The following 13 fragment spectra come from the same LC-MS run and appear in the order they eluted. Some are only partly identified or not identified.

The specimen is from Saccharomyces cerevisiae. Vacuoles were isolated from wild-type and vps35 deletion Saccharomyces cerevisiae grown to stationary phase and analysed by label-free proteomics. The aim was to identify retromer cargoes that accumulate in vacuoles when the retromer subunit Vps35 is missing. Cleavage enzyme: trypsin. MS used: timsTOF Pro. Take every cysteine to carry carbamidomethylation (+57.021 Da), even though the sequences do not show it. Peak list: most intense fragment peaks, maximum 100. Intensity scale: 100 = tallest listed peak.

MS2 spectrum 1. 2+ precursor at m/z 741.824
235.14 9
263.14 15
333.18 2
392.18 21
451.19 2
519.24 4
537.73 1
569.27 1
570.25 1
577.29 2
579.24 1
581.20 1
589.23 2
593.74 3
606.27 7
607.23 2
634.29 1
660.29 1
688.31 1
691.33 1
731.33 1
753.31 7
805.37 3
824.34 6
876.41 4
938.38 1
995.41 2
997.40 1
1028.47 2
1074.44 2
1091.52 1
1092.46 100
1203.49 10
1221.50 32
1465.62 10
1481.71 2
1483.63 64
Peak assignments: 577.29: y6, 691.33: y7 +N, 805.37: y8 +N, 876.41: y9 +A, 569.27: y11^2 +NF, 607.23: b5, 589.23: b5-H2O, 579.24: a5
Peptide: ESENFANNTTGNGK
Match probability: 90%
PTMs: none
Intensity explained: 5%
Backbone bonds with an ion: 5 of 13
Protein's organism: Saccharomyces cerevisiae

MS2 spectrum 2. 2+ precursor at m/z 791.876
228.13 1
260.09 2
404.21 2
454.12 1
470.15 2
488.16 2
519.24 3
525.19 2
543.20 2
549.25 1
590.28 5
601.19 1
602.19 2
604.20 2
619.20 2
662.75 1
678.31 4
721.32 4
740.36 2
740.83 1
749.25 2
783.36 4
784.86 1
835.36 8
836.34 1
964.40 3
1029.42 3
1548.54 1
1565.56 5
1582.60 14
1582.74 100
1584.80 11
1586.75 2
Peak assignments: 549.25: y5, 1029.42: y9, 678.31: y12^2 +NVI, 228.13: b2 +NL, 783.36: prec-NH3^2, 1582.74: prec
Peptide: NLNVINHNDDEASK
Match probability: 60%
Probable co-eluting peptide: EENDMENMADEQK [z=2] - 404.21: y3, 488.16: b4, 519.24: y4, 590.28: y5, 619.20: b5, 721.32: y6, 835.36: y7, 964.40: y8

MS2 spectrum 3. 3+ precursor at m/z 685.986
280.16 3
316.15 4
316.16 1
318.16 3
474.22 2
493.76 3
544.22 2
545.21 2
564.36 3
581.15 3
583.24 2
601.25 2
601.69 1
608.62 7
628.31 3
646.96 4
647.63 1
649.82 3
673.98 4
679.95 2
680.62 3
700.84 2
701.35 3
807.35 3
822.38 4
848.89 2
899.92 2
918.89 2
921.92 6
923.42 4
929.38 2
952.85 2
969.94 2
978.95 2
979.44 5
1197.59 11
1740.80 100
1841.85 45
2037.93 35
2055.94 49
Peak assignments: 1197.59: y11, 649.82: y12^2 +T, 822.38: y15^2 +EDT, 1740.80: y16 +P, 1841.85: y17 +T, 978.95: y18^2 +D, 316.15: b3 +VDT, 969.94: y18-H2O^2, 2055.94: prec
Peptide: VDTPEDTTPDNGRLPDADK
Match probability: 90%
PTMs: none
Intensity explained: 65%
Backbone bonds with an ion: 6 of 18
Protein's organism: Saccharomyces cerevisiae

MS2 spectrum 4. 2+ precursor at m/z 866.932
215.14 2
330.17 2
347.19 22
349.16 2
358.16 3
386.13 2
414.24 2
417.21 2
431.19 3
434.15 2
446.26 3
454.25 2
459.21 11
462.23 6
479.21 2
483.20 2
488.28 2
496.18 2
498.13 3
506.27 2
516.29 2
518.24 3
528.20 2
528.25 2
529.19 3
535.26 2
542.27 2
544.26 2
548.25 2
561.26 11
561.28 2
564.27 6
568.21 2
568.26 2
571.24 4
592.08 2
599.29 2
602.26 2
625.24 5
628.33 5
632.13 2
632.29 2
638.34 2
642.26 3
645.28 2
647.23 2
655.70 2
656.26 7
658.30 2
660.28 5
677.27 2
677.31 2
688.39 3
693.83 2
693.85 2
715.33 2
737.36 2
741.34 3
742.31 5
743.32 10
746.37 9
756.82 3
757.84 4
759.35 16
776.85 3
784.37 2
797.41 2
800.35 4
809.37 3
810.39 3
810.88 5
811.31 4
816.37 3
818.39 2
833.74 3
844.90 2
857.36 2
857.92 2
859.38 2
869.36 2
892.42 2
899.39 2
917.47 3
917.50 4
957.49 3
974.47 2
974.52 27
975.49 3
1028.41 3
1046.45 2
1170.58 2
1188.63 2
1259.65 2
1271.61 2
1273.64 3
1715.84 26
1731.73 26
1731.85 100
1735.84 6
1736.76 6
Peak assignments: 347.19: y3 +AEK, 446.26: y4 +V, 917.50: y8, 974.52: y9 +G, 810.39: y15^2, 358.16: b3 +IED, 459.21: b4 +T, 660.28: b6 +SN, 759.35: b7 +V, 816.37: b8 +G, 1046.45: b10 +TE, 957.49: y9-NH3, 1170.58: y11-NH3, 737.36: y14-NH3^2, 642.26: b6-H2O, 741.34: b7-H2O, 742.31: b7-NH3, 215.14: a2, 330.17: a3, 857.92: prec-H2O^2
Peptide: IEDTSNVGTEQLVAEK
Match probability: 99%
PTMs: none
Intensity explained: 24%
Backbone bonds with an ion: 9 of 15
Protein's organism: Saccharomyces cerevisiae

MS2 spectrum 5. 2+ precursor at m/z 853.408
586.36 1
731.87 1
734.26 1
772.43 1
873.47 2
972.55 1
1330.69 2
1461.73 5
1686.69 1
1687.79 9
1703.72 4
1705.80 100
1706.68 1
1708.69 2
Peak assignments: 586.36: y5, 772.43: y7 +GE, 873.47: y8 +T, 972.55: y9 +V, 1330.69: y12 +KDD, 1461.73: y13 +M, 734.26: b6, 1705.80: prec
Peptide: EDMKDDVTGEALVQR
Match probability: 90%
PTMs: none
Intensity explained: 86%
Backbone bonds with an ion: 6 of 14
Protein's organism: Saccharomyces cerevisiae

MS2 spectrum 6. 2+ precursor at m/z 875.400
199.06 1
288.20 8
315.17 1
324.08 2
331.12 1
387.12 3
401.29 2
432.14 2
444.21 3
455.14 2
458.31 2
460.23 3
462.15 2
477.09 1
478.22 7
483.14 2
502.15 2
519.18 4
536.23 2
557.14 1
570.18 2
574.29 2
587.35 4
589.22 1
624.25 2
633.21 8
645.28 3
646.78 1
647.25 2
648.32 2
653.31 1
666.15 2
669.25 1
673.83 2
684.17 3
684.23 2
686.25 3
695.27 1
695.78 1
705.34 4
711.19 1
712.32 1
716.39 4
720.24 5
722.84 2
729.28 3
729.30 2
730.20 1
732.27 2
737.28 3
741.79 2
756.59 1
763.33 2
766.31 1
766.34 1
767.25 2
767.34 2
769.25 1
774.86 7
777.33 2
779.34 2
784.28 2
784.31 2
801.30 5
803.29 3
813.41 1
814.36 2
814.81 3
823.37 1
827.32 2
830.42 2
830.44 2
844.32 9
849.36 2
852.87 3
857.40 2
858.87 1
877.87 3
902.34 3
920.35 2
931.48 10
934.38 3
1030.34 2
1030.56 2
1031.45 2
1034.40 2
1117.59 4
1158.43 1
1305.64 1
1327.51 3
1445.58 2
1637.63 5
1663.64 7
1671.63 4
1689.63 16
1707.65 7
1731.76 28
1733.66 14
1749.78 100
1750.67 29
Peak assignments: 288.20: y2 +IR, 401.29: y3 +L, 458.31: y4 +G, 587.35: y5 +E, 716.39: y6 +E, 830.44: y7 +N, 931.48: y8 +T, 1030.56: y9 +V, 1117.59: y10 +S, 673.83: y12^2 +ND, 774.86: y14^2 +SD, 633.21: b6, 720.24: b7 +S, 920.35: b9 +VT, 1034.40: b10 +N, 813.41: y7-NH3, 722.84: y13-NH3^2, 766.34: y14-NH3^2, 387.12: b4-NH3, 801.30: b8-H2O, 902.34: b9-H2O, 1445.58: b14-NH3, 1749.78: prec
Peptide: NSSDNDSVTNEEGLIR
Match probability: 99%
PTMs: none
Intensity explained: 41%
Backbone bonds with an ion: 11 of 15
Protein's organism: Saccharomyces cerevisiae

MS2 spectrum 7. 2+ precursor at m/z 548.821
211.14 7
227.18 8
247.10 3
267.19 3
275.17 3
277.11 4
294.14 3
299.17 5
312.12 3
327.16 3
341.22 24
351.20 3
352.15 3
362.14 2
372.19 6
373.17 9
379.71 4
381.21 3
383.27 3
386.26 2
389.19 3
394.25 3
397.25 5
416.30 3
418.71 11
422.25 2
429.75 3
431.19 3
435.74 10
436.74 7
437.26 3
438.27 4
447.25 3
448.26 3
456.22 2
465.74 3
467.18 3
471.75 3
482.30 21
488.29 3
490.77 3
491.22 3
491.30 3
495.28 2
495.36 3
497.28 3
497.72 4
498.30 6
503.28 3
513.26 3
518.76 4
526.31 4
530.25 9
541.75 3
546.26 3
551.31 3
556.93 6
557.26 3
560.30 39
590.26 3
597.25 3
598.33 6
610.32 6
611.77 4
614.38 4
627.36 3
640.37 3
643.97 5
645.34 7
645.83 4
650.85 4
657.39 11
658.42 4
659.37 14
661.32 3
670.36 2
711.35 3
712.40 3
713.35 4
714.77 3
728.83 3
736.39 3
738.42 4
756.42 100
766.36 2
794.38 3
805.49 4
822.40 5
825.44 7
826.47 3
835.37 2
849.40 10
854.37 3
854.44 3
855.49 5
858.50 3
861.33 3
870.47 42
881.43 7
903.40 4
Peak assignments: 503.28: y4, 560.30: y5 +G, 659.37: y6 +V, 756.42: y7 +P, 870.47: y8 +N, 435.74: y8^2, 227.18: b2 +LL, 341.22: b3 +N, 438.27: b4 +P, 372.19: y3-H2O, 373.17: y3-NH3, 738.42: y7-H2O, 299.17: GLQ internal, 610.32: PVGLQD internal
Peptide: LLNPVGLQDK
Match probability: 99%
PTMs: none
Intensity explained: 44%
Backbone bonds with an ion: 5 of 9
Protein's organism: Saccharomyces cerevisiae

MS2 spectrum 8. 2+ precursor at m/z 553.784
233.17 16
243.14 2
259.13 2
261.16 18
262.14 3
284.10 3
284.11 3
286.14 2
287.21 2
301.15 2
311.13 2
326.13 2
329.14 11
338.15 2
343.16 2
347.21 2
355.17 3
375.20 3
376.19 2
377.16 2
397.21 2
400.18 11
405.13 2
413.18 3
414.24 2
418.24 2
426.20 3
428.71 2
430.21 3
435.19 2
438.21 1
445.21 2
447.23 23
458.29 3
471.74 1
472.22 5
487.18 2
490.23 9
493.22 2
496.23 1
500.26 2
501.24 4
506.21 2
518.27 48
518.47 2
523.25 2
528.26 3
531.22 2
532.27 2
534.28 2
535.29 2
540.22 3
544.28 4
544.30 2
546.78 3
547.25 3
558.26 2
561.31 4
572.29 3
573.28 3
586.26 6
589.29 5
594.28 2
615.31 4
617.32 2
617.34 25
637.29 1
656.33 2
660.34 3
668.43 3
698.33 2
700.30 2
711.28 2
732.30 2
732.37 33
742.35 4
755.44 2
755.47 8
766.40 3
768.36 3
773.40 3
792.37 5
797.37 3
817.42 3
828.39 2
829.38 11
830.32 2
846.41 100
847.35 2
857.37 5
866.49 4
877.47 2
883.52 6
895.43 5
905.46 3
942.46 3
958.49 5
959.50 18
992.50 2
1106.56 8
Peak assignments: 447.23: y3 +WNK, 518.27: y4 +A, 617.34: y5 +V, 732.37: y6 +D, 959.50: y8 +LN, 261.16: b2 +FL, 375.20: b3 +N, 490.23: b4 +D, 589.29: b5 +V, 660.34: b6 +A, 846.41: b7 +W, 430.21: y3-NH3, 500.26: y4-H2O, 501.24: y4-NH3, 471.74: y8-NH3^2, 472.22: b4-H2O, 828.39: b7-H2O, 829.38: b7-NH3, 942.46: b8-H2O, 233.17: a2, 347.21: a3, 1106.56: prec, 329.14: NDV internal, 343.16: LND internal, 400.18: NDVA internal
Peptide: FLNDVAWNK
Match probability: 99%
PTMs: none
Intensity explained: 65%
Backbone bonds with an ion: 7 of 8
Protein's organism: Saccharomyces cerevisiae

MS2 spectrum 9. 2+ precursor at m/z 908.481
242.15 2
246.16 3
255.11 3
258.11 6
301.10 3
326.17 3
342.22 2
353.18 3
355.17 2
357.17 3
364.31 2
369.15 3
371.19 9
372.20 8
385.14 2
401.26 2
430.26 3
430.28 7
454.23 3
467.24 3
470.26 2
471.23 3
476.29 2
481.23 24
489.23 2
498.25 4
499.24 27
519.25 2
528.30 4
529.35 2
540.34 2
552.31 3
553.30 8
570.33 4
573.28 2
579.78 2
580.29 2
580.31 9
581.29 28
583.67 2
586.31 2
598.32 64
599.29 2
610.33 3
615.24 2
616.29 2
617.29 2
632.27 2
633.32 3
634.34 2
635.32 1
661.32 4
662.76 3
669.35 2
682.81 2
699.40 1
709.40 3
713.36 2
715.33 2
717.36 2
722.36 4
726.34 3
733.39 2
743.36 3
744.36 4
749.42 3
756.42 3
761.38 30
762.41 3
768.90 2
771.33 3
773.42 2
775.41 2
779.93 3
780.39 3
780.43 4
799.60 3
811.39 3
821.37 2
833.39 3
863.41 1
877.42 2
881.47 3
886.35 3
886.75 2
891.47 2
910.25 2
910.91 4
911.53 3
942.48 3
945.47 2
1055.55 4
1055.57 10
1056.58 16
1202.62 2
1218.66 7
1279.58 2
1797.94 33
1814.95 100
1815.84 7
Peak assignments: 246.16: y2 +AR, 430.28: y4 +LA, 529.35: y5 +V, 1055.57: y10, 528.30: y10^2, 1218.66: y11 +Y, 779.93: y14^2 +LQV, 258.11: b2 +QE, 371.19: b3 +L, 499.24: b4 +Q, 598.32: b5 +V, 761.38: b6 +Y, 945.47: b8 +PS, 353.18: b3-H2O, 580.31: b5-H2O, 581.29: b5-NH3, 743.36: b6-H2O, 744.36: b6-NH3, 570.33: a5, 733.39: a6, 470.26: ELQV internal, 780.43: y14^2 M+1
Peptide: QELQVYPSDNLVLAAR
Match probability: 99%
PTMs: none
Intensity explained: 39%
Backbone bonds with an ion: 9 of 15
Protein's organism: Saccharomyces cerevisiae

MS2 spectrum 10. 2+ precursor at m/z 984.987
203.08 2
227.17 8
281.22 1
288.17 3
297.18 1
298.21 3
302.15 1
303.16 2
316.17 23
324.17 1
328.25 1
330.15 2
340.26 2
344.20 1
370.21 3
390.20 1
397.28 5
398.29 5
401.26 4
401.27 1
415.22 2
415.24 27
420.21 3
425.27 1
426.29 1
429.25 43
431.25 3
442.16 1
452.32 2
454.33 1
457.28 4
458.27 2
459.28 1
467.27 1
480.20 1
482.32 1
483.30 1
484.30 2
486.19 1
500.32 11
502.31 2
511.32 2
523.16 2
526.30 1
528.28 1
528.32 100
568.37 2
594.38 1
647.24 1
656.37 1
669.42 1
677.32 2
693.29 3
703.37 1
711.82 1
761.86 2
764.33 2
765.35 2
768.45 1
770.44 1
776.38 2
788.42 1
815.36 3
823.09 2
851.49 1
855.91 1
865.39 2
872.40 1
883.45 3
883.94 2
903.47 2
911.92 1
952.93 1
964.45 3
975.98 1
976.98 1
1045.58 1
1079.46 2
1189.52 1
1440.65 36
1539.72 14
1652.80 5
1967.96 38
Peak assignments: 693.29: y6, 764.33: y7 +A, 865.39: y8 +T, 964.45: y9 +V, 1440.65: y13, 1539.72: y14 +V, 1652.80: y15 +L, 883.45: y16^2 +I, 203.08: b2 +MA, 316.17: b3 +I, 429.25: b4 +L, 528.32: b5 +V, 903.47: b8 +PDY, 711.82: y13-H2O^2, 761.86: y14-NH3^2, 288.17: a3, 401.26: a4, 500.32: a5, 975.98: prec-NH3^2, 1967.96: prec, 397.28: AILV internal, 677.32: PDYTVT internal
Peptide: MAILVPDYTVTATDDQSK via the M+1 peak
Match probability: 90%
PTMs: none
Intensity explained: 70%
Backbone bonds with an ion: 9 of 17

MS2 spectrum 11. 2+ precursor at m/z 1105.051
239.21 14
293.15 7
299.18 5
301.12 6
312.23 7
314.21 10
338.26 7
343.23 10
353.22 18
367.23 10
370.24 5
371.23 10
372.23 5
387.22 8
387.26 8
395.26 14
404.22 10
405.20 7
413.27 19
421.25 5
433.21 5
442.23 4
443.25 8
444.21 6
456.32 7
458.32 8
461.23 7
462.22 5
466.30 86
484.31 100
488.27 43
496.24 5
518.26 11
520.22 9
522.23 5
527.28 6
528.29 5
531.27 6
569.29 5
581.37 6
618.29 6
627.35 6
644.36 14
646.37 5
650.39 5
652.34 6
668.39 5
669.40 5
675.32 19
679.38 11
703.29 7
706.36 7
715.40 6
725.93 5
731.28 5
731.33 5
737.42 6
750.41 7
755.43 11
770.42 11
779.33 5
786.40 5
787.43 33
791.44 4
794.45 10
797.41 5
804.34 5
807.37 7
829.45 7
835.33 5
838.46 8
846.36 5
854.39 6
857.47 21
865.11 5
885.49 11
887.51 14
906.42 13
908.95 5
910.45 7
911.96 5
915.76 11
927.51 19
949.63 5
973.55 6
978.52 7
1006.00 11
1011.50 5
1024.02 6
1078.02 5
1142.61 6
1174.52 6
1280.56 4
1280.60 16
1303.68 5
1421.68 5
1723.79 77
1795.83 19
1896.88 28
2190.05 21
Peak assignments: 1006.00: y19^2, 312.23: b3 +VVI, 413.27: b4 +T, 484.31: b5 +A, 581.37: b6 +P, 668.39: b7 +S, 755.43: b8 +S, 927.51: b10 +TA, 854.39: y16-H2O^2, 395.26: b4-H2O, 466.30: b5-H2O, 650.39: b7-H2O, 737.42: b8-H2O, 838.46: b9-H2O, 314.21: VIT internal
Peptide: VVITAPSSTAPM[+15.9949]FVMGVNEDK
Match probability: 45%
Runners-up: VVITAPSSTAPMFVM[+15.9949]GVNEDK - 45%
The fragments leave the site open.
Protein's organism: Saccharomyces cerevisiae

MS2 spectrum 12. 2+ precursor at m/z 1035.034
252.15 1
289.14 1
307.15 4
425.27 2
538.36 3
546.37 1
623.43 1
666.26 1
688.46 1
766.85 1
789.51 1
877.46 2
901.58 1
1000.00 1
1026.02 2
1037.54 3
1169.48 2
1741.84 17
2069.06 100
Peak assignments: 307.15: y2 +CK, 1741.84: y15, 425.27: b4, 538.36: b5 +L, 901.58: b8 +IHL, 1026.02: prec-H2O^2, 2069.06: prec
Peptide: TLIPLIHLLSTSDNEDCK
Match probability: 90%
PTMs: only the fixed ones
Intensity explained: 89%
Backbone bonds with an ion: 5 of 17
Protein's organism: Saccharomyces cerevisiae

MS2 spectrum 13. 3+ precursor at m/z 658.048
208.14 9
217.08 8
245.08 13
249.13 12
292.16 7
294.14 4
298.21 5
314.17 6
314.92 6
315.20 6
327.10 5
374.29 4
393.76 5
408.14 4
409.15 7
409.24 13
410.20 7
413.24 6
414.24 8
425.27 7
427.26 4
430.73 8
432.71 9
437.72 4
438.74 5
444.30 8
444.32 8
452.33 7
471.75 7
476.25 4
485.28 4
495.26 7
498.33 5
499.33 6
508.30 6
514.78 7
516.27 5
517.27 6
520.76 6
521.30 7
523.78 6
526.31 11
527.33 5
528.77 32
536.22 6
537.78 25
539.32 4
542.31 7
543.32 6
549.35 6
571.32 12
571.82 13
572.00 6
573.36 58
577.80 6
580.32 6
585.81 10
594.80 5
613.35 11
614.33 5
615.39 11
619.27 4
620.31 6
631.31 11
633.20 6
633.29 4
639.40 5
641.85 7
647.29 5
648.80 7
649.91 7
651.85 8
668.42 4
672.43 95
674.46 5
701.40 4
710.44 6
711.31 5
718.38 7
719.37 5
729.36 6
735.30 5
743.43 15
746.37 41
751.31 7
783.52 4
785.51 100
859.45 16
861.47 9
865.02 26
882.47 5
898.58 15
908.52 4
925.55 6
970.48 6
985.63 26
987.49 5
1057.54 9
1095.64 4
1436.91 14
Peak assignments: 444.32: y4, 573.36: y5 +E, 672.43: y6 +V, 785.51: y7 +I, 898.58: y8 +L, 985.63: y9 +S, 1436.91: y13, 245.08: b2 +DE, 408.14: b3 +Y, 633.29: b5 +KP, 746.37: b6 +I, 859.45: b7 +L, 537.78: b9^2 +QS, 710.44: y13-NH3^2, 970.48: b8-NH3, 528.77: b9-H2O^2, 585.81: b10-NH3^2, 641.85: b11-H2O^2, 217.08: a2, 292.16: YK internal, 314.17: EAL internal, 413.24: IVEA internal, 427.26: EALL internal, 539.32: PILQS internal
Peptide: DEYKPILQSLIVEALLK
Match probability: 99%
PTMs: none
Intensity explained: 49%
Backbone bonds with an ion: 12 of 16
Protein's organism: Saccharomyces cerevisiae